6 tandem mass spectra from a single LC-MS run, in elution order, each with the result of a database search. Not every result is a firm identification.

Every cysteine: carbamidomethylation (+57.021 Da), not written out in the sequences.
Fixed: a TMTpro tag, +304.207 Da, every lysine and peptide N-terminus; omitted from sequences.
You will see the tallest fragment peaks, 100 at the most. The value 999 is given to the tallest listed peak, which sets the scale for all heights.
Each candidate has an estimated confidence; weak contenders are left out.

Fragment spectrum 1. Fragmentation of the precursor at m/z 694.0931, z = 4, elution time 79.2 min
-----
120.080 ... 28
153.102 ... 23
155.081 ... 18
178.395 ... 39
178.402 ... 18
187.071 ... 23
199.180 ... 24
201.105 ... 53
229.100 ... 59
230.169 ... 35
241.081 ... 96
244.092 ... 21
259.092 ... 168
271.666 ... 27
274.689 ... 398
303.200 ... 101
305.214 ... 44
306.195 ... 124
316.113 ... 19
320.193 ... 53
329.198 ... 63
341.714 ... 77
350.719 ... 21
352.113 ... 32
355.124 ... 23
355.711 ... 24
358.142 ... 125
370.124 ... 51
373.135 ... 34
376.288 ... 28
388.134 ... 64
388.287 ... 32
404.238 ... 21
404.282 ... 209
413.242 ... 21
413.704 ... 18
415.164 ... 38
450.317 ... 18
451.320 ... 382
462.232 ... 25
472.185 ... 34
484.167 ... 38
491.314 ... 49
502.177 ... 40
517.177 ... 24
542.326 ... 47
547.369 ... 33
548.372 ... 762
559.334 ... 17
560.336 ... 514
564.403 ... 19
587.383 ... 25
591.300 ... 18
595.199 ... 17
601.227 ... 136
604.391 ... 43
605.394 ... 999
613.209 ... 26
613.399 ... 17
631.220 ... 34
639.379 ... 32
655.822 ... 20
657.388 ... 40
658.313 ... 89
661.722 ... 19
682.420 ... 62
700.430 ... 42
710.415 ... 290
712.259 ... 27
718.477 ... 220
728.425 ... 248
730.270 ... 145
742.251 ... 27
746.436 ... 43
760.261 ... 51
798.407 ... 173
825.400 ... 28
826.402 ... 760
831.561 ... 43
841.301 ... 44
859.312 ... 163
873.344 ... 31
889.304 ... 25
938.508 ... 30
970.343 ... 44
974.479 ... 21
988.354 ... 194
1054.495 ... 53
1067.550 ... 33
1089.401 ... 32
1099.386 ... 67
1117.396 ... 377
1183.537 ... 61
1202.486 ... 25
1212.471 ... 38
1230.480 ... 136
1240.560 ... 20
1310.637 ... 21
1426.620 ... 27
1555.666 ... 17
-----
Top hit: VSS[+79.9663]PAPMEGGEEEEELLGPK
P(correct): 98%
Protein match: AT-rich interactive domain-containing protein 1A (ARID1A, O14497); Residues whose order the peaks leave open: P4-A5, P6-M7, G10-E11
Fragment annotation: 155.08 [GP internal], 187.07 [EG internal], 201.11 [PM-CO internal], 229.10 [PM internal], 241.08 [EE-H2O internal], 244.09 [EGG internal], 259.09 [EE internal], 274.69 [y2^2], 303.20 [y3^2], 305.21 [tag ion], 316.11 [GEE internal], 358.14 [PME internal], 370.12 [EEE-H2O internal], 373.14 [EGGE internal], 376.29 [a1], 388.13 [EEE internal], 404.28 [b1], 413.24 [ELLG internal], 415.16 [PMEG internal], 451.32 [y1], 472.19 [PMEGG internal], 491.31 [b2], 517.18 [EEEE internal], 548.37 [y2], 560.34 [b3-H3PO4], 587.38 [y3-H2O], 601.23 [PMEGGE internal], 605.39 [y3], 657.39 [b4-H3PO4], 658.31 [b3], 718.48 [y4], 728.43 [b5-H3PO4], 798.41 [a5], 826.40 [b5], 831.56 [y5], 974.48 [y15^2], 1054.50 [b7], 1183.54 [b8], 1240.56 [b9], 1426.62 [b11], 1555.67 [b12]

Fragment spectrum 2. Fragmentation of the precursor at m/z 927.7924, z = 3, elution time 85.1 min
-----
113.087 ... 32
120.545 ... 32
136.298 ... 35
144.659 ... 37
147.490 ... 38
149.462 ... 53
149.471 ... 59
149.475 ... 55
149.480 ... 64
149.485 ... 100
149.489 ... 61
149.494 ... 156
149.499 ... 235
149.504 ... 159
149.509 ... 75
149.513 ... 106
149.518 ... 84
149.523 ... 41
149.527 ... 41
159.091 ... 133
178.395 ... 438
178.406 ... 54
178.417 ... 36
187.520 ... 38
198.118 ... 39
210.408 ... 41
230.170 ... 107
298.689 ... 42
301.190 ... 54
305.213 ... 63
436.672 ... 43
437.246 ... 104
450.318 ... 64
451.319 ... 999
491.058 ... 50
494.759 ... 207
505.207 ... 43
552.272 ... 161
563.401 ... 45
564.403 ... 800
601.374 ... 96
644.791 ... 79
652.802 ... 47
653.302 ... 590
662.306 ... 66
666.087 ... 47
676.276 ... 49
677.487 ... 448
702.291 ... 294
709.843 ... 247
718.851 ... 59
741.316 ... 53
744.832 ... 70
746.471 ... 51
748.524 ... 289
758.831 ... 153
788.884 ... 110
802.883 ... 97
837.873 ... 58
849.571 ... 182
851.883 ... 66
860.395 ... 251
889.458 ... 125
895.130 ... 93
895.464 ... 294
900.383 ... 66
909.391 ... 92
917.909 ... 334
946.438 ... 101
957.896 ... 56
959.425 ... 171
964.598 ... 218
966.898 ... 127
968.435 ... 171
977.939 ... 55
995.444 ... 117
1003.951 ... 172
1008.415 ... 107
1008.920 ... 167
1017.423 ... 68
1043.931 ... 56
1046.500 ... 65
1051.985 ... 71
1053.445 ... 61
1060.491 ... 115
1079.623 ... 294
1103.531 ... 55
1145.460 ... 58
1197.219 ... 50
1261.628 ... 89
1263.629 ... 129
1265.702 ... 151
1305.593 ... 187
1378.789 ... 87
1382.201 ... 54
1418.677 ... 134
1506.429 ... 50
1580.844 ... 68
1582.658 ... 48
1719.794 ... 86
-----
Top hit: RGTGQS[+79.9663]DDSDIWDDTALIK
P(correct): 50%
Close rivals: RGT[+79.9663]GQSDDSDIWDDTALIK (prob. 50%)
Too few site-determining ions to place the modification firmly.
Protein match: Survival motor neuron protein (SMN1, Q16637)
Fragment annotation under the best match: 159.09 [imm. W], 301.19 [b3-H2O^2], 305.21 [tag ion], 437.25 [b6-H3PO4^2], 451.32 [y1], 494.76 [b7-H3PO4^2], 552.27 [b8-H3PO4^2], 564.40 [y2], 601.37 [b3-H2O], 653.30 [b10-H3PO4^2], 677.49 [y3], 702.29 [b10^2], 709.84 [b11-H3PO4^2], 748.52 [y4], 758.83 [b11^2], 802.88 [b12-H3PO4^2], 849.57 [y5], 860.40 [b13-H3PO4^2], 895.13 [parent-H3PO4^3], 900.38 [b13-H2O^2], 909.39 [b13^2], 917.91 [b14-H3PO4^2], 957.90 [b14-H2O^2], 964.60 [y6], 966.90 [b14^2], 968.44 [b15-H3PO4^2], 1003.95 [b16-H3PO4^2], 1008.42 [b15-H2O^2], 1008.92 [b15-H2O^2 M+1], 1017.42 [b15^2], 1043.93 [b16-H2O^2], 1060.49 [b17-H3PO4^2], 1079.62 [y7], 1103.53 [b8-H3PO4], 1265.70 [y8], 1305.59 [b10-H3PO4], 1378.79 [y9], 1418.68 [b11-H3PO4], 1580.84 [y11], 1719.79 [b13-H3PO4]

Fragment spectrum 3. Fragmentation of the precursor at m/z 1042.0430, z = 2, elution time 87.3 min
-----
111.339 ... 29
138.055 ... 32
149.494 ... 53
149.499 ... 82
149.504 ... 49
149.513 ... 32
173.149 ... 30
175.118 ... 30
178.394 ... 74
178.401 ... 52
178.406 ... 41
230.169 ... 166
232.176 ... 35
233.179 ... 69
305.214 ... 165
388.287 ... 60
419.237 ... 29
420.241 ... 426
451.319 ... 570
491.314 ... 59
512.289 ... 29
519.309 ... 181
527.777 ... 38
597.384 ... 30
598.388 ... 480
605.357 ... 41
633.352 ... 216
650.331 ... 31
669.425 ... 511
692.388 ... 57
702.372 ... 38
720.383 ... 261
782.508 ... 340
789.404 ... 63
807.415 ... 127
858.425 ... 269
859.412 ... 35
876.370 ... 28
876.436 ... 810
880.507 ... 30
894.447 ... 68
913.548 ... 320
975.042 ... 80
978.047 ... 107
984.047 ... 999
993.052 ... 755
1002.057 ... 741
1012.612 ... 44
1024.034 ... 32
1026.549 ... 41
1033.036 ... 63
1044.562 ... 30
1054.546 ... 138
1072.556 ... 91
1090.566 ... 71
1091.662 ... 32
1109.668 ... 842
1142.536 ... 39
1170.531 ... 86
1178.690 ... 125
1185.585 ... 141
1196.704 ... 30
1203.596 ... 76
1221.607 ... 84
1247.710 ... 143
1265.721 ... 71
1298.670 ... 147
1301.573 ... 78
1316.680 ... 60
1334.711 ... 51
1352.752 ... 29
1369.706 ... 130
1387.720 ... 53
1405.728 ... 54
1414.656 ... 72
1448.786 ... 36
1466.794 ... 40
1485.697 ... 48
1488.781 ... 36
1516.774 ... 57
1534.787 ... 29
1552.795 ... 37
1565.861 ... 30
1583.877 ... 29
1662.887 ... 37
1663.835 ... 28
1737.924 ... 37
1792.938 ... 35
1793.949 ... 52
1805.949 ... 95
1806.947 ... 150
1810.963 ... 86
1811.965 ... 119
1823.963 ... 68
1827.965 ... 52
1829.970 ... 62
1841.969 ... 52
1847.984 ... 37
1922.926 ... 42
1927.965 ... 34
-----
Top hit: DVNSSS[+79.9663]PVMLAFK
P(correct): 98%
Protein match: Translin-associated protein X (TSNAX, Q99598); Residues whose order the peaks leave open: none
Fragment annotation: 305.21 [tag ion], 420.24 [b1], 451.32 [y1], 491.31 [a2], 512.29 [PVMLA internal], 519.31 [b2], 598.39 [y2], 605.36 [a3], 633.35 [b3], 669.43 [y3], 692.39 [a4], 702.37 [b4-H2O], 720.38 [b4], 782.51 [y4], 789.40 [b5-H2O], 807.42 [b5], 876.44 [b6-H3PO4], 913.55 [y5], 993.05 [parent-H3PO4^2], 1012.61 [y6], 1033.04 [parent-H2O^2], 1072.56 [b8-H3PO4], 1109.67 [y7], 1142.54 [a8], 1170.53 [b8], 1178.69 [y8-H3PO4], 1203.60 [b9-H3PO4], 1265.72 [y9-H3PO4], 1301.57 [b9], 1316.68 [b10-H3PO4], 1352.75 [y10-H3PO4], 1387.72 [b11-H3PO4], 1414.66 [b10], 1466.79 [y11-H3PO4], 1485.70 [b11], 1534.79 [b12-H3PO4], 1565.86 [y12-H3PO4], 1663.84 [y12]

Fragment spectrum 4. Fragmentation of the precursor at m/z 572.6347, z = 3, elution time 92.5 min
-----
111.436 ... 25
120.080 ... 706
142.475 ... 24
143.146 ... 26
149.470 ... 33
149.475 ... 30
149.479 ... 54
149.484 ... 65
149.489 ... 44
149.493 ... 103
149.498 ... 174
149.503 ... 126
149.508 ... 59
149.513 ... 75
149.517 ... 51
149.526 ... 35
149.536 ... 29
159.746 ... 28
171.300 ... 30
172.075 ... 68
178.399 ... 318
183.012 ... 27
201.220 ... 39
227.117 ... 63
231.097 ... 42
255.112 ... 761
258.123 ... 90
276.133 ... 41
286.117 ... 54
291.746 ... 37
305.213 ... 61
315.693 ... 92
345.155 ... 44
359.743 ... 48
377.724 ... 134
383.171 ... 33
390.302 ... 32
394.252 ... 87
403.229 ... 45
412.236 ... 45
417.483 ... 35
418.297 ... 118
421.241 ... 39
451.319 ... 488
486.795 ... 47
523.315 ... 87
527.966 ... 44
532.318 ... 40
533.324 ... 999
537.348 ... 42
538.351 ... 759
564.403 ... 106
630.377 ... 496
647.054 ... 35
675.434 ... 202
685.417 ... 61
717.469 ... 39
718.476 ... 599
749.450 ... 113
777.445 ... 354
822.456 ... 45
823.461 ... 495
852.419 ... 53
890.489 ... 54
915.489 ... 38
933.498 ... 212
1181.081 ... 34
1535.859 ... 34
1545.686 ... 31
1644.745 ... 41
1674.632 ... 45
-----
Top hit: LDPFSS[+79.9663]FSK
P(correct): 98%
Protein match: Protein CASP (CUX1, Q13948); Residues whose order the peaks leave open: none
Fragment annotation: 120.08 [imm. F], 305.21 [tag ion], 377.72 [y4-H3PO4^2], 390.30 [a1], 418.30 [b1], 421.24 [y5-H3PO4^2], 451.32 [y1], 533.32 [b2], 538.35 [y2], 630.38 [b3], 685.42 [y3], 749.45 [a4], 777.45 [b4], 852.42 [y4], 933.50 [b6-H3PO4]

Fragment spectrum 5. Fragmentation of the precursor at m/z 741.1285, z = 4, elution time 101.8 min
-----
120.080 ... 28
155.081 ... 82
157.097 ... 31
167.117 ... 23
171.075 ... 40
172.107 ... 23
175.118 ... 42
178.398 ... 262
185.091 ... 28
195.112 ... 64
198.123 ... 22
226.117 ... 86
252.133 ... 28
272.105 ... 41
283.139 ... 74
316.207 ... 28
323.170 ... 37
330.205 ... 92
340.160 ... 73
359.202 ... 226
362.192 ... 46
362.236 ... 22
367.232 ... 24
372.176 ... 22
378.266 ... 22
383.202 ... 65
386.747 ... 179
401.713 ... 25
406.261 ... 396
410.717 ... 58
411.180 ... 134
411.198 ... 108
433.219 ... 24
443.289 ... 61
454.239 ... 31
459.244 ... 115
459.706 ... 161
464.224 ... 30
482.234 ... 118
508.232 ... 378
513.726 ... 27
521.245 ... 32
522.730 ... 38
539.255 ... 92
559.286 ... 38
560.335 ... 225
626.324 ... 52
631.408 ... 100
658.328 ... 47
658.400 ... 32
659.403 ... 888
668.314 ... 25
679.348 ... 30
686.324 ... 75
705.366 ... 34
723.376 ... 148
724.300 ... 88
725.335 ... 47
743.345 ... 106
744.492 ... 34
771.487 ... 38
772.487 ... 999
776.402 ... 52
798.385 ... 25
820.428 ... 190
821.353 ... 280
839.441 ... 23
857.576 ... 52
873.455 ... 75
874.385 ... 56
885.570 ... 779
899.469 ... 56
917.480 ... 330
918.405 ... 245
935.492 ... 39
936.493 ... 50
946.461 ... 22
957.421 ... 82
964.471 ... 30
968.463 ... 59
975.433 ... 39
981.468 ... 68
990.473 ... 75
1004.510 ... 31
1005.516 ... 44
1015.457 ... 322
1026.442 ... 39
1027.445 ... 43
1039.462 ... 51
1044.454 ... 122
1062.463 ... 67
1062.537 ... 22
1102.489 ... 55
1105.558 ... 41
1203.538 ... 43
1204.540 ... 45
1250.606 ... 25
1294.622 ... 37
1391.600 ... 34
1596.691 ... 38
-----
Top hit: TPGVLLPGAGGAAGFGMTSPPPPTS[+79.9663]PSR
P(correct): 90%
Close rivals: TPGVLLPGAGGAAGFGMTSPPPPT[+79.9663]SPSR (prob. 5%)
Too few site-determining ions to place the modification firmly.
Residues whose order the peaks leave open: P2-G3, P7-F15, G16-M17, P23-S25, P26-S27
Fragment annotation under the best match: 120.08 [imm. F], 155.08 [PG internal], 157.10 [GV internal], 167.12 [PP-CO internal], 175.12 [y1], 185.09 [SP internal], 195.11 [PP internal], 226.12 [PGA internal], 283.14 [PGAG internal], 340.16 [PGAGG internal], 359.20 [y3], 362.19 [y7-H3PO4^2], 367.23 [PGVL internal], 378.27 [a1], 406.26 [b1], 410.72 [y8-H3PO4^2], 411.18 [y7^2], 411.20 [PGAGGA internal], 459.24 [y9-H3PO4^2], 459.71 [y8^2], 508.23 [y9^2], 560.34 [b3], 626.32 [y6-H3PO4], 631.41 [a4], 659.40 [b4], 723.38 [y7-H3PO4], 724.30 [y6], 744.49 [a5], 772.49 [b5], 820.43 [y8-H3PO4], 821.35 [y7], 857.58 [a6], 885.57 [b6], 917.48 [y9-H3PO4], 918.41 [y8], 1004.51 [y10-H3PO4], 1015.46 [y9], 1102.49 [y10], 1105.56 [y11-H3PO4], 1203.54 [y11], 1204.54 [y11 M+1], 1391.60 [y13]

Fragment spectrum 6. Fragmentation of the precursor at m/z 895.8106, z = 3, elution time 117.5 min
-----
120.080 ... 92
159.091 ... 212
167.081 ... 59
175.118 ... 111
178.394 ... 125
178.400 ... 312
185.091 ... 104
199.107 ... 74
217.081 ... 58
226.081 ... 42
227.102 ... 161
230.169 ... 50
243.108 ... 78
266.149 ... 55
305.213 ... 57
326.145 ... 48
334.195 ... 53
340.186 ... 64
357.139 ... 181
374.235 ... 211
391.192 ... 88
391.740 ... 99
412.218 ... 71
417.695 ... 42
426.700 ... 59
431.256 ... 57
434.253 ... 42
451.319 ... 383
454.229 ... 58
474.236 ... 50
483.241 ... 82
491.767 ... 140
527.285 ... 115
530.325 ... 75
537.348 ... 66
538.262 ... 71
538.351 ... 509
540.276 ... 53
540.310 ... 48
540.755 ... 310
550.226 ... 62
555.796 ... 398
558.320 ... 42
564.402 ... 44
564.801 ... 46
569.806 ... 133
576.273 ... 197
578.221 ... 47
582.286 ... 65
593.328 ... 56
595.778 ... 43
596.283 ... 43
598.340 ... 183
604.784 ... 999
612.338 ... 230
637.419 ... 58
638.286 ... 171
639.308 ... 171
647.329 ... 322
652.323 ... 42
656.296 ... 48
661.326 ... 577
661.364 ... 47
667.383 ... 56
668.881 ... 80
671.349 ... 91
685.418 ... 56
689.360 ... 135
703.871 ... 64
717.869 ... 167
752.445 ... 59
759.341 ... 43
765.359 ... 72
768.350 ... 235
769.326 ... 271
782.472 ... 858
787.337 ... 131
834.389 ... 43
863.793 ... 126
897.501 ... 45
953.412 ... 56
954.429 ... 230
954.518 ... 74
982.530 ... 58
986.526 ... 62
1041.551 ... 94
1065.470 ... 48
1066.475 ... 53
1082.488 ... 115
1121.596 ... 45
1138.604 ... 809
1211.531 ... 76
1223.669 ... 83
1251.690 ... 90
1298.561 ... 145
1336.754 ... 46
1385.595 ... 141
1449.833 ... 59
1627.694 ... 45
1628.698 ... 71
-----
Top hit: GS[+79.9663]VHSLDAGLLLPSGDPFSK
P(correct): 99%
Protein match: Rab GTPase-binding effector protein 1 (RABEP1, Q15276); Residues whose order the peaks leave open: G1-H4
Fragment annotation: 120.08 [imm. F], 167.08 [PS-H2O internal], 185.09 [PS internal], 305.21 [tag ion], 334.20 [b4-H3PO4^2], 357.14 [PSGD internal], 391.74 [y4^2], 417.70 [b5-H2O^2], 426.70 [b5^2], 431.26 [b2-H3PO4], 434.25 [b6-H3PO4^2], 451.32 [y1], 474.24 [b6-H2O^2], 483.24 [b6^2], 491.77 [b7-H3PO4^2], 527.29 [b8-H3PO4^2], 530.33 [b3-H3PO4], 538.35 [y2], 540.76 [b7^2], 555.80 [b9-H3PO4^2], 569.81 [y8^2], 576.27 [b8^2], 595.78 [b9-H2O^2], 596.28 [b9-H2O^2 M+1], 604.78 [b9^2], 612.34 [b10-H3PO4^2], 652.32 [b10-H2O^2], 661.33 [b10^2], 667.38 [b4-H3PO4], 668.88 [b11-H3PO4^2], 685.42 [y3], 717.87 [b11^2], 765.36 [b4], 782.47 [y4], 834.39 [b5-H2O], 897.50 [y5], 954.52 [y6], 982.53 [b7-H3PO4], 1041.55 [y7], 1138.60 [y8], 1223.67 [b10-H3PO4], 1251.69 [y9], 1336.75 [b11-H3PO4], 1449.83 [b12-H3PO4]

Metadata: The sample originates from Homo sapiens. The study examines the dependency of acute leukemia cells on noncanonical PI3Kγ signaling, including PAK1 as a substrate, and the effects of the PI3Kγ inhibitor eganelisib. These runs are two injections of one TMTpro-18plex multiplexed phosphopeptide-enriched sample, so the conditions are mixed within each run. Urea lysis, reduction/alkylation, LysC/trypsin digestion, TMTpro-18plex labelling, Fe-NTA phosphopeptide enrichment (mini-phos), StageTip desalting; nanoLC on Accucore C18 column, Orbitrap Fusion Lumos with FAIMSpro, high-resolution MS2. Sample conditions: extract: phosphopeptide enrichment (Fe-NTA). The proteins were cleaved with trypsin. Fragmentation: HCD; instrument: Orbitrap Fusion Lumos.